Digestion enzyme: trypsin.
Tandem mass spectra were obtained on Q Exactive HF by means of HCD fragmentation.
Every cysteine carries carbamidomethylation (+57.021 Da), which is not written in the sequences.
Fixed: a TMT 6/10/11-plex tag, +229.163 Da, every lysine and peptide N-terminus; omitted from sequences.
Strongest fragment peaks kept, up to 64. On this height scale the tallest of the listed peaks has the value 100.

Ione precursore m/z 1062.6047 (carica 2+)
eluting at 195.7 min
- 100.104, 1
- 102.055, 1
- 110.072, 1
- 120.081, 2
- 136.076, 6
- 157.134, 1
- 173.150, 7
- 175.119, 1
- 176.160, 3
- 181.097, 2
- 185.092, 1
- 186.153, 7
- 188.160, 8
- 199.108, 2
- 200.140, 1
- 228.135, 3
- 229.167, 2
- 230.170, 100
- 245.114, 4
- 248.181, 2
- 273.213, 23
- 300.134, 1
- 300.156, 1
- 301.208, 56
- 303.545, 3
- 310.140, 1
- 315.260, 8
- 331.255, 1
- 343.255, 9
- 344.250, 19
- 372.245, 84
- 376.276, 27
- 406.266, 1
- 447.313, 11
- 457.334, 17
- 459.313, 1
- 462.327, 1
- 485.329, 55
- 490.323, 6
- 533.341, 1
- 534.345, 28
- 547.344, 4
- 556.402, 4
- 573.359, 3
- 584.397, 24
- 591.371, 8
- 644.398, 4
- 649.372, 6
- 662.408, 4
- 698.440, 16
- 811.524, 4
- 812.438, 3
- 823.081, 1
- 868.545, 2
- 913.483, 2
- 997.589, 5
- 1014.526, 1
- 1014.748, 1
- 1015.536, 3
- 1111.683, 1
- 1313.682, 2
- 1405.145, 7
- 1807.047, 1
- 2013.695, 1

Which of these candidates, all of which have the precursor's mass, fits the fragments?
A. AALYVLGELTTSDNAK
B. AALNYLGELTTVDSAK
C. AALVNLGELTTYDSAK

Candidate C. Matched b and y ion counts: 5 for A, 7 for B and 16 for C.

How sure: 99%
Fragment annotation: 230.170 [whole tag], 372.245 [b2], 301.208 [b1], 485.329 [b3], 534.345 [y3], 376.276 [y1], 584.397 [b4], 273.213 [a1], 344.250 [a2], 457.334 [a3], 698.440 [b5], 447.313 [y2], 136.076 [Imm-Y], 649.372 [y4], 997.589 [b8], 556.402 [a4], 811.524 [b6], 228.135 [int(NL)], 812.438 [y5], 868.545 [b7], 913.483 [y6], 1313.682 [y10], 1014.526 [y7], 200.140 [int(NL-CO)], 102.055 [Imm-E], 300.156 [int(LGE)]